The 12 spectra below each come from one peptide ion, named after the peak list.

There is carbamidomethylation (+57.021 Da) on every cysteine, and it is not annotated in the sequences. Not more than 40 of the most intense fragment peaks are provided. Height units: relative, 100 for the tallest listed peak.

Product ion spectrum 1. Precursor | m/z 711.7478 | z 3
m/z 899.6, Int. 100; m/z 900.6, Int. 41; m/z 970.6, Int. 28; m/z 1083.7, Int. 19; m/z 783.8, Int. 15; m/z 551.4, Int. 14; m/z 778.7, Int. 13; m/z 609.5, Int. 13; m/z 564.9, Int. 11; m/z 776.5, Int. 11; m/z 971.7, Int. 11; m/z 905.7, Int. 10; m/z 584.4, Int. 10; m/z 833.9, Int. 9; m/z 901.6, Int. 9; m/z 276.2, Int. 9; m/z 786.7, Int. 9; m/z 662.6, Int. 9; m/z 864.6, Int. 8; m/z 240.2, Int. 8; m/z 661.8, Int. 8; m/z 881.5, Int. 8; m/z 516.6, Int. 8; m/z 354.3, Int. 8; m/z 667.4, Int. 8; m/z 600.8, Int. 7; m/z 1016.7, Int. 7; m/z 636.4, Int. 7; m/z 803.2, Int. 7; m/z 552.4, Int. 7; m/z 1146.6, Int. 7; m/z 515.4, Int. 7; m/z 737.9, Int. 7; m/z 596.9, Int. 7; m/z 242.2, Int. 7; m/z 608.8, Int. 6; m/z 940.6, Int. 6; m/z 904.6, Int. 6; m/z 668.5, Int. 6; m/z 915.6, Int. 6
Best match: QPLKTPEQKLAPADTLVGVK, 90%
Formula: C96H165N25O29
Calculated monoisotopic mass: 2132.2205 Da
Protein: Marker of proliferation Ki-67 (MKI67, A0A8V0XI12)
Labelled peaks: y5 (515.4); b5-NH3 (551.4); y13-H2O^2 or y13-NH3^2 (661.8); b7-H2O (776.5); y15^2 (783.8); y16^2 (833.9); y9-H2O (881.5); y9 (899.6); y9 M+1 (900.6); b8-H2O (904.6); b8-NH3 (905.7); y10 (970.6); y10 M+1 (971.7); y11 (1083.7); b10-NH3 (1146.6)

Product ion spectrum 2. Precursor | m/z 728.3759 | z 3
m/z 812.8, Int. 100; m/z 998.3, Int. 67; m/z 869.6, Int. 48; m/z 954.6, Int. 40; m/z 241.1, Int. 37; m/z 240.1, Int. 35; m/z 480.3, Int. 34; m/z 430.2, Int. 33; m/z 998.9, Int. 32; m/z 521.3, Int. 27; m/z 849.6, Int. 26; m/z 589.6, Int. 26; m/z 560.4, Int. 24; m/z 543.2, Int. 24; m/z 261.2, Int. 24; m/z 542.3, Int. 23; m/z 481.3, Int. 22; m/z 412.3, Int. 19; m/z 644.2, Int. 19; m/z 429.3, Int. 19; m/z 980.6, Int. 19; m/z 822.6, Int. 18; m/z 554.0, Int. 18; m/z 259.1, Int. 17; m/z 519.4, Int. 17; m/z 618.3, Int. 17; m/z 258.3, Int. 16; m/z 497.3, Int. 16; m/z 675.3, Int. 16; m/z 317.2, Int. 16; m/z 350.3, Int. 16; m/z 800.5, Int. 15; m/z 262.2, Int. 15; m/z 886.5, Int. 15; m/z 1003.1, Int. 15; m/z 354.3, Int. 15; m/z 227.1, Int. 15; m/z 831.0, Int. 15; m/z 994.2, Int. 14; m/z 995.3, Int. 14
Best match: TSSGNIYLLQGNIDSVSMRK, 90%
Formula: C92H155N27O32S
Calculated monoisotopic mass: 2182.1052 Da
Protein: Mis18-binding protein 1 (MIS18BP1, A0A8V0Z4U5)
Labelled peaks: b3-H2O (258.3); y4^2 (261.2); y6^2 (354.3); b5-H2O (429.3); b5-NH3 (430.2); y4 (521.3); b6-H2O or y14^3 (542.3); b6-NH3 (543.2); y10^2 (554.0); b6 (560.4); y14^2 (812.8); y7 (822.6); y17^2 (954.6); y18^2 (998.3)

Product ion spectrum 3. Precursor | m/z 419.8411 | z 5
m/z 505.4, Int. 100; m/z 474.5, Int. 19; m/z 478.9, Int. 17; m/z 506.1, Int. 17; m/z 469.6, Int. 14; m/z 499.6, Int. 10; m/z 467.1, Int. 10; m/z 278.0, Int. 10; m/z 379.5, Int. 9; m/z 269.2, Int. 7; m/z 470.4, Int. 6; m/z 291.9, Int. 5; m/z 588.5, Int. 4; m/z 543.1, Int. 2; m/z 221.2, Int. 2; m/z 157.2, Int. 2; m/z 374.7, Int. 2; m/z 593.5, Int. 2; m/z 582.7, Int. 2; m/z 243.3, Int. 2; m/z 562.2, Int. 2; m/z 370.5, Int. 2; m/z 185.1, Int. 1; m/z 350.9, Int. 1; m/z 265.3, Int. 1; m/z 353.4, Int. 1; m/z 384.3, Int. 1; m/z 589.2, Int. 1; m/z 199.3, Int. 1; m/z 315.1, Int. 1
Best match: AILNGIDSINKVLEHFRR, 90%
Formula: C93H155N29O26
Calculated monoisotopic mass: 2094.1698 Da
Protein: Structural maintenance of chromosomes protein (SMC3, Q8AWB8)
Labelled peaks: b6^2 (291.9); y11^3 (467.1); b5 (469.6); b5 M+1 (470.4); y7^2 (478.9); y12-H2O^3 (499.6); y12^3 (505.4); y8^2 (543.1)

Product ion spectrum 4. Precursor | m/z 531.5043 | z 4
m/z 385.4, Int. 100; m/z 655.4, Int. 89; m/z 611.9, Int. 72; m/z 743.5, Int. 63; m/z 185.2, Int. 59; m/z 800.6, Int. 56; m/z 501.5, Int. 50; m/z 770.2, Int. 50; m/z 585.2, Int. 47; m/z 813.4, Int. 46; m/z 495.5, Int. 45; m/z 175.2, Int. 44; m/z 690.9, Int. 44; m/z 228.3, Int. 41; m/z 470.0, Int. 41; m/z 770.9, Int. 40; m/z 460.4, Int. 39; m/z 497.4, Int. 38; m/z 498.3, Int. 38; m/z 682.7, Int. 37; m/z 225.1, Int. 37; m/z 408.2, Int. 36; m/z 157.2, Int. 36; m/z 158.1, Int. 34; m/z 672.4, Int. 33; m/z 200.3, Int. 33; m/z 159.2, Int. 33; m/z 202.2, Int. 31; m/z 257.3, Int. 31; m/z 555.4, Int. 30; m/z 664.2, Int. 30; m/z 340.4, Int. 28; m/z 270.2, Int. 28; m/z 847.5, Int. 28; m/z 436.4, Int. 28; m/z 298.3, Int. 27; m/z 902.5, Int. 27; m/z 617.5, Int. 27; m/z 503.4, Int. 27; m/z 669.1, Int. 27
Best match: RNNLSSAASWVHHENMGGR, 99%
Formula: C87H135N33O28S
Calculated monoisotopic mass: 2121.9875 Da
Labelled peaks: y1-H2O (157.2); Imm-W (159.2); y1 (175.2); y9-H2O^3 (340.4); y10^2 (611.9); y11^2 (655.4); b6 (672.4); y12^2 (690.9); b7 (743.5); y14^2 (770.2); y15^2 (813.4)

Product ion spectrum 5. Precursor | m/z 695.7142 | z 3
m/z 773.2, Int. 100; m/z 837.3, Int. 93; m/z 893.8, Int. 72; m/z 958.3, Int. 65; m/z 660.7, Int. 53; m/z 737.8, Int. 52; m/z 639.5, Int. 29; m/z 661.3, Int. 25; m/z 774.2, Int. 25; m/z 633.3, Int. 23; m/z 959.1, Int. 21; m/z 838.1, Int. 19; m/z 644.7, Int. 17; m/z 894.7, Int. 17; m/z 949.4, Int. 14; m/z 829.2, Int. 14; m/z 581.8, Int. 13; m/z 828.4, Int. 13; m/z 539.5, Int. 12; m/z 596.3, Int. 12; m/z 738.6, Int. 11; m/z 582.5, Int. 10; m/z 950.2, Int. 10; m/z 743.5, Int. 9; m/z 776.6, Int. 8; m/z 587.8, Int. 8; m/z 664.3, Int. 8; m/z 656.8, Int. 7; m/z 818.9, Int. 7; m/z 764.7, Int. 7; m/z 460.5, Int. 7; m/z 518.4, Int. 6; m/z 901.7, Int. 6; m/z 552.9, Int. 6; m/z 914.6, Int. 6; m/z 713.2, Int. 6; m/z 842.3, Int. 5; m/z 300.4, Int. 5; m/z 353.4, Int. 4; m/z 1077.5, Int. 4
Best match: GIELQASVLRLEEEKSQR, 99%
Formula: C88H153N27O31
Calculated monoisotopic mass: 2084.1226 Da
Labelled peaks: b3 (300.4); y4 (518.4); b11-H2O^2 (581.8); y9^2 (587.8); y15^3 (596.3); y16^3 (639.5); y10^2 (644.7); y12^2 (737.8); y13^2 (773.2); y6 (776.6); y14-NH3^2 or y14-H2O^2 (828.4); y14^2 (837.3); y15^2 (893.8); y16^2 (958.3)

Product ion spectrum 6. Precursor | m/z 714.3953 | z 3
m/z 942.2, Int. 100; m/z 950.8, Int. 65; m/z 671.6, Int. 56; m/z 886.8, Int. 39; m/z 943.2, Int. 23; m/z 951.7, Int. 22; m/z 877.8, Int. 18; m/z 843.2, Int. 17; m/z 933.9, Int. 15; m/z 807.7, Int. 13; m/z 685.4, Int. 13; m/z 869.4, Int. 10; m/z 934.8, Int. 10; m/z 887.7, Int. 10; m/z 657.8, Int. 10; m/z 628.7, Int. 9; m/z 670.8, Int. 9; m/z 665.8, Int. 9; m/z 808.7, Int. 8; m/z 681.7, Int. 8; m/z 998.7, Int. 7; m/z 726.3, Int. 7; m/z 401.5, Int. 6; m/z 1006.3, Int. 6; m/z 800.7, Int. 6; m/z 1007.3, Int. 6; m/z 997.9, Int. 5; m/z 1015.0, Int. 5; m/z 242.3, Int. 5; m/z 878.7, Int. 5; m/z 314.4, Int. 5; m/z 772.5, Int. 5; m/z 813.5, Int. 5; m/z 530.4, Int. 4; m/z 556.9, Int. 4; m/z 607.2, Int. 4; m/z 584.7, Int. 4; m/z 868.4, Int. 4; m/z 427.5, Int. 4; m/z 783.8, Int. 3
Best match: IQQSAYHKQQEDLLALKK, 99%
Formula: C95H157N27O29
Calculated monoisotopic mass: 2140.1641 Da
Protein: Structural maintenance of chromosomes protein 2 (SMC2, Q90988)
Labelled peaks: b2 (242.3); y11^2 (657.8); b17^3 (665.8); b11^2 (671.6); y6 (685.4); y12^2 (726.3); y7 (800.7); y13^2 (807.7); y14^2 (843.2); b15-H2O^2 (868.4); b15^2 or y15-H2O^2 (877.8); y15^2 (886.8); b16^2 (933.9); y16^2 (950.8); b17^2 (997.9)

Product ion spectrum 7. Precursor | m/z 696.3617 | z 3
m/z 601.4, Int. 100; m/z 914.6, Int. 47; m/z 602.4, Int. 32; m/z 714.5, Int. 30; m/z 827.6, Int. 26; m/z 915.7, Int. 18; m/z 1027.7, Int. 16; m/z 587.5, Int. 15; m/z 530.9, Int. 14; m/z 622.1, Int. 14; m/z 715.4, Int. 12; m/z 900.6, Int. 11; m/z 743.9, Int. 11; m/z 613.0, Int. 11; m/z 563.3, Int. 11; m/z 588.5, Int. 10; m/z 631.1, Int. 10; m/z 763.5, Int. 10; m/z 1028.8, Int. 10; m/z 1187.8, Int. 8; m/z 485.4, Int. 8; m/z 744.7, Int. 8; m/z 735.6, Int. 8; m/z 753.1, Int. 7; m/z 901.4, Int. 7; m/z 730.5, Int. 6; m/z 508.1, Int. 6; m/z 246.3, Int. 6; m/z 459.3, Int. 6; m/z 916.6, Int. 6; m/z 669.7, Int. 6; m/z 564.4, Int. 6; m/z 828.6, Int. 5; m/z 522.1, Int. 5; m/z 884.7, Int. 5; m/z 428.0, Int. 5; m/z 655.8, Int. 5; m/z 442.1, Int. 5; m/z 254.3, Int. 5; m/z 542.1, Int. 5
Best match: QYRDLSHCLSLLPISER, 99%
Formula: C90H147N27O28S
Calculated monoisotopic mass: 2086.0630 Da
Labelled peaks: b8^2 (530.9); b4 (563.3); b9^2 (587.5); y5 (601.4); y5 M+1 (602.4); b10-H2O^2 (622.1); b10^2 (631.1); y6 (714.5); y6 M+1 (715.4); b12^2 (743.9); b6 (763.5); y7 (827.6); y7 M+1 (828.6); b7 (900.6); y8 (914.6); y8 M+1 (915.7); y9 (1027.7); y9 M+1 (1028.8); y10 (1187.8)

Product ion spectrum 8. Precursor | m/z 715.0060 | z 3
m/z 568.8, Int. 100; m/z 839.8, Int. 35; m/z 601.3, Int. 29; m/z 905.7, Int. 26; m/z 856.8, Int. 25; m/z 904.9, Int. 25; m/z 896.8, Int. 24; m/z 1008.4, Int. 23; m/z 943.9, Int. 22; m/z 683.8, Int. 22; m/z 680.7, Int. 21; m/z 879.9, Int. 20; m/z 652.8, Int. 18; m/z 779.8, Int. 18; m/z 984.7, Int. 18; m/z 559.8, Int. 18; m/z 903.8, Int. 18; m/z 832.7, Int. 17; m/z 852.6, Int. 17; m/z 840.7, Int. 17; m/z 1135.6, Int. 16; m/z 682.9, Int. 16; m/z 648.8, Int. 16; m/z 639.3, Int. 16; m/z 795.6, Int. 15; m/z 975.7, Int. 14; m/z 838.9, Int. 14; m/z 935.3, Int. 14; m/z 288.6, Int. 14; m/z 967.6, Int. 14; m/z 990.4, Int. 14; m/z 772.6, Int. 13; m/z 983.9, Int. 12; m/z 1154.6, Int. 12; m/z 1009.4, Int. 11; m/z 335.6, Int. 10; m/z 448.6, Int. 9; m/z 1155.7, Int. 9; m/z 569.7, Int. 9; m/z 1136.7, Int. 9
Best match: SASADSTTEGTPADGFTVLSTK, 90%
Formula: C89H143N23O38
Calculated monoisotopic mass: 2141.9964 Da
Labelled peaks: y4 (448.6); y11^2 (568.8); y6 (648.8); y7 (795.6); b18-H2O^2 (839.8); y8 (852.6); y17^2 (856.8); y9 (967.6); b11 (1008.4); b11 M+1 (1009.4); y11 (1135.6); y11 M+1 (1136.7)

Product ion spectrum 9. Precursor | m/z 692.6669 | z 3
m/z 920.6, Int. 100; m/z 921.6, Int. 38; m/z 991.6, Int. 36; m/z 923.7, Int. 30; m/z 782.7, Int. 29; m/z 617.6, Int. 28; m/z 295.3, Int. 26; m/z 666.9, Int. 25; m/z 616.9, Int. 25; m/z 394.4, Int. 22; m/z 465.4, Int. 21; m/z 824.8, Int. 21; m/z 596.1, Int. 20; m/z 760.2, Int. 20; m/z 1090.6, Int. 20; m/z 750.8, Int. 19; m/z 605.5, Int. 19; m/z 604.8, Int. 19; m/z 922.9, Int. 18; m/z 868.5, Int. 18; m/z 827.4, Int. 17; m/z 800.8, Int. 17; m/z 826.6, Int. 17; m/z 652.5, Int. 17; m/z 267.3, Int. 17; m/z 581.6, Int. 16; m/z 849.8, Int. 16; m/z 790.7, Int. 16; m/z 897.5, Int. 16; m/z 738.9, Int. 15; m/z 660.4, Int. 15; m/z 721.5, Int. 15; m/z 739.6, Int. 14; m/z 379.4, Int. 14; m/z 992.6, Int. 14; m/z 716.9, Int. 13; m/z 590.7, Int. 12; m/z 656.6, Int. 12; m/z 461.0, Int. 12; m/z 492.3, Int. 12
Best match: NGTDGIYFPLTASSCLFGR, 99%
Formula: C92H138N24O29S
Calculated monoisotopic mass: 2074.9782 Da
Protein: Marker of proliferation Ki-67 (MKI67, A0A8V0XI12)
Labelled peaks: y3 (379.4); y4 (492.3); b11-H2O^2 (581.6); b11^2 (590.7); y11-H2O^2 (596.1); y11^2 (604.8); b12-H2O^2 (616.9); y5 (652.5); b7 or y6-H2O (721.5); y6 (739.6); y13^2 (760.2); y7 (826.6); b16^2 (849.8); b8 (868.5); y8 (897.5)

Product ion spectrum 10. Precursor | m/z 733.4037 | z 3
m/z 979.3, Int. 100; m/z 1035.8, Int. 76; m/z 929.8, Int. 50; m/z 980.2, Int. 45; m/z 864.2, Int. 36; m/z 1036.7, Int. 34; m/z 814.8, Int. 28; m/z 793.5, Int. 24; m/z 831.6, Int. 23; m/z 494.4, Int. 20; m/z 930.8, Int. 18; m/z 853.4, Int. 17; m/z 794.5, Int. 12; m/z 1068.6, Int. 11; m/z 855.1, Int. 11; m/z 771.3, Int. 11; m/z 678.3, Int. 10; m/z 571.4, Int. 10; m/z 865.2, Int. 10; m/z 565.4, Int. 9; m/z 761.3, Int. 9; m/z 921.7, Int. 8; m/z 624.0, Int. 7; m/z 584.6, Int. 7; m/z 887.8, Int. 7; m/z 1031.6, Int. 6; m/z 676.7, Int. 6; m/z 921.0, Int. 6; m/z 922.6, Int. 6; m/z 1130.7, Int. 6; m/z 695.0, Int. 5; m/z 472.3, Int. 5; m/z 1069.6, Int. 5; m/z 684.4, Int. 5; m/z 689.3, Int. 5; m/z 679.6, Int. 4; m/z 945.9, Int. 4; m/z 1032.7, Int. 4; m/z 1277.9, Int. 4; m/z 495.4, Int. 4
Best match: KLVMVSLMEVFKDIAPSYK, 99%
Formula: C102H168N22O27S2
Calculated monoisotopic mass: 2197.1891 Da
Protein: Nucleolar complex protein 3 homolog (NOC3L, A0A8V0Z576)
Labelled peaks: b4 (472.3); y4 (494.4); y4 M+1 (495.4); y5 (565.4); b5 (571.4); y10^2 (584.6); y6 (678.3); b13^2 (761.3); y13^2 or b7 (771.3); y7 (793.5); y7 M+1 (794.5); y14^2 (814.8); b15^2 (853.4); y15-H2O^2 (855.1); y15^2 (864.2); y8 (921.7); y16^2 (929.8); y17^2 (979.3); b9 (1031.6); b9 M+1 (1032.7); y18^2 (1035.8); y9 (1068.6); y9 M+1 (1069.6); b10 (1130.7); b11 (1277.9)

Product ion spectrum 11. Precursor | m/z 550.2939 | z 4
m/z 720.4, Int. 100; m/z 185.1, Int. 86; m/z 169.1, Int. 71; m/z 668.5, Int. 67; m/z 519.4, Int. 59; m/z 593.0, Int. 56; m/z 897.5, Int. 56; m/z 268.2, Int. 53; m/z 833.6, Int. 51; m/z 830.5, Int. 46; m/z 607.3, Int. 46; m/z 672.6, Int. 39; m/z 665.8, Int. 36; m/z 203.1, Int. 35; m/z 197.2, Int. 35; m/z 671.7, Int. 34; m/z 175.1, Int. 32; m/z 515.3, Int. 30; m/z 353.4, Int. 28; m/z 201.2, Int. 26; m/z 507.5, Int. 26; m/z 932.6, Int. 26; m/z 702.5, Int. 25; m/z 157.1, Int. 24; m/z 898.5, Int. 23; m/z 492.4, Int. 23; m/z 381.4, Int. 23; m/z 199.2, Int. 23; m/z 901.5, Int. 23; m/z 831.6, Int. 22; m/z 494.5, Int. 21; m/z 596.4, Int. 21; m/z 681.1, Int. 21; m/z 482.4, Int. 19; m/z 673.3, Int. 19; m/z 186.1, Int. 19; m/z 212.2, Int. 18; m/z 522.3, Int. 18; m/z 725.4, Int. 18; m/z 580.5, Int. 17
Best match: GGLDKSDLDLSPAVPSLEKEK, 90%
Formula: C95H160N24O35
Calculated monoisotopic mass: 2197.1478 Da
Labelled peaks: y11^2 (593.0); y7 (830.5); y7 M+1 (831.6); b17^2 (833.6); b9 (901.5)

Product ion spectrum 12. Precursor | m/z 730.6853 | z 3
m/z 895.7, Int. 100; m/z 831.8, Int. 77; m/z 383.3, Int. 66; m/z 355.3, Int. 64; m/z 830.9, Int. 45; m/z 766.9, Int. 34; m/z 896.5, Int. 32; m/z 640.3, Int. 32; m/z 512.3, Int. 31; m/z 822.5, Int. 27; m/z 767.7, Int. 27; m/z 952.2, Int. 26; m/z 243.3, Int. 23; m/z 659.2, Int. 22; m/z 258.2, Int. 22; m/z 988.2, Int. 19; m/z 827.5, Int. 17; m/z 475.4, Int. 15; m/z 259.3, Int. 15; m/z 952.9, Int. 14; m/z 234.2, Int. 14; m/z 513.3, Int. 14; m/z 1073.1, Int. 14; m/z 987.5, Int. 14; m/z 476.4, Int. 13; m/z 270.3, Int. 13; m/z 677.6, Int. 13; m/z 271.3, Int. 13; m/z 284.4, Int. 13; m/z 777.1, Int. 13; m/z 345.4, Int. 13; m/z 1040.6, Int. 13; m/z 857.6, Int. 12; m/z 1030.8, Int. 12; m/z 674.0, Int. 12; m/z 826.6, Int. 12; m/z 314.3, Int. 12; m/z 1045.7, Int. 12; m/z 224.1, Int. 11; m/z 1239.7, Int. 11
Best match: ESALEQADEDEEQKLLQSK, 99%
Formula: C90H148N24O39
Calculated monoisotopic mass: 2189.0336 Da
Protein: RNA-binding protein 34 (RBM34, A0A8V0Y6A1)
Labelled peaks: y2 (234.2); b4-H2O (383.3); y4 (475.4); b6-H2O (640.3); y11^2 or b12^2 (674.0); y13^2 (766.9); y14^2 (830.9); y15^2 (895.7); y16^2 (952.2); y17^2 (987.5); y18^2 (1030.8)

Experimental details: The analysed material came from Gallus gallus. Peptides were generated by digestion with trypsin. Instrument = LTQ Orbitrap Velos. Fragment m/z values are accurate only to about 0.5.